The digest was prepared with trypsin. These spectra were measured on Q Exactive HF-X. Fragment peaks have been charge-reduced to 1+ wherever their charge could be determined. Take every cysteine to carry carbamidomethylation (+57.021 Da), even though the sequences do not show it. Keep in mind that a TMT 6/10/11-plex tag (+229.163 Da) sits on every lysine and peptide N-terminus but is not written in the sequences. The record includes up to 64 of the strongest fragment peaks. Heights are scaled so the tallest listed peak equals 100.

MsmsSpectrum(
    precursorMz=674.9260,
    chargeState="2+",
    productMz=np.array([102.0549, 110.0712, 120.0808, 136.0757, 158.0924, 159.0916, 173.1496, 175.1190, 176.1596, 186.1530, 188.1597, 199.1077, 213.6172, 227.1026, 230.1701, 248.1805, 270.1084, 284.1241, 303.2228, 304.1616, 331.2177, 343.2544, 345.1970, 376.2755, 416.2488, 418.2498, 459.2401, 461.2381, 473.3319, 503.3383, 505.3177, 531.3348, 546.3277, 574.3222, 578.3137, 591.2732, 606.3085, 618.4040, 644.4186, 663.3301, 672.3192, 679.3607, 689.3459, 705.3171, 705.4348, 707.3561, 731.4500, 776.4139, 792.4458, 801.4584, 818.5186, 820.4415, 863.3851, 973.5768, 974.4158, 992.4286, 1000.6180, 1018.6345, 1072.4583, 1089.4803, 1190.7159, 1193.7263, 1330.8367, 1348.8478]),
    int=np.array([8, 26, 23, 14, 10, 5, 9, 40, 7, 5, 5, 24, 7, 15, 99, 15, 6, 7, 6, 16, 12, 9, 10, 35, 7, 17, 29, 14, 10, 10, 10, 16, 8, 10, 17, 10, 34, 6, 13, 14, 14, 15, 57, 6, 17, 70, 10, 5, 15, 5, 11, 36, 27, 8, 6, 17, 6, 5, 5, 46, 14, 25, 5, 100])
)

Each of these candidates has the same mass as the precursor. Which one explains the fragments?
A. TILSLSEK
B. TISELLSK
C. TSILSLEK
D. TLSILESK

The answer is C. The b and y ions that match come to 7 for A, 6 for B, 12 for C and 8 for D.

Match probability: 99%
Interpreted peaks: precursor (1348.85), whole tag (230.17), y1 (376.28), b2 (418.25), y4 (705.43), b3 (531.33), b4 (644.42), b1 (331.22), y5 (818.52), y2 (505.32), b5 (731.45), a3 (503.34), immonium E (102.05), b7 (973.58), a1 (303.22), y3 (618.40), y7-18 (1000.62), y7 (1018.63)